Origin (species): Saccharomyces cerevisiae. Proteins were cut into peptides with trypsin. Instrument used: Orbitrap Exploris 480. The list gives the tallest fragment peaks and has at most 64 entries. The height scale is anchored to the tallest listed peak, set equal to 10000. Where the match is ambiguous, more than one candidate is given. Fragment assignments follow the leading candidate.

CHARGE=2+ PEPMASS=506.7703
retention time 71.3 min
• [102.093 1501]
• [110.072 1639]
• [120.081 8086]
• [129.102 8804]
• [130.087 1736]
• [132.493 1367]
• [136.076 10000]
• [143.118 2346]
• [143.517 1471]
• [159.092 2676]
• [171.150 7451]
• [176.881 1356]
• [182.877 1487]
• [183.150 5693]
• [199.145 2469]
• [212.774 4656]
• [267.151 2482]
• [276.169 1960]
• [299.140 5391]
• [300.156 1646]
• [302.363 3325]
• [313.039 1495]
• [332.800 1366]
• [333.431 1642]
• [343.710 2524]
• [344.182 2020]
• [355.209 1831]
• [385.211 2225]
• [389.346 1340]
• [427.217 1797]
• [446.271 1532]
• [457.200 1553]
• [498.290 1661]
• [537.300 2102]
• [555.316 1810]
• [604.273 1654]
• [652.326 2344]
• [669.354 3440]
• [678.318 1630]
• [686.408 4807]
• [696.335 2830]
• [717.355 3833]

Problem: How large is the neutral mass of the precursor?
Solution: 1011.526 Da [(m/z − 1.00728) × 2].

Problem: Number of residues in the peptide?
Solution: Residues: 10.

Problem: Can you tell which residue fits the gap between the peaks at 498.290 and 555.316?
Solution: The gap amounts to 57.026; the matching residue is glycine (G) at residue mass 57.021.

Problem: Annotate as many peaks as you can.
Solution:
y3 +PID: 344.182
b2 +VV: 199.145
b4 +DA: 385.211
b5 +L: 498.290
b6 +G: 555.316
b7 +N: 669.354
b6-H2O: 537.300
b7-NH3: 652.326
a2: 171.150
DAL internal: 300.156

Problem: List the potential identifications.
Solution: VVDALGNPID [very strong]

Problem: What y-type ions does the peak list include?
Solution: y3.

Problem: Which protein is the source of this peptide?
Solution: ATP synthase subunit alpha, mitochondrial (ATP1, P07251), residues 144 to 153.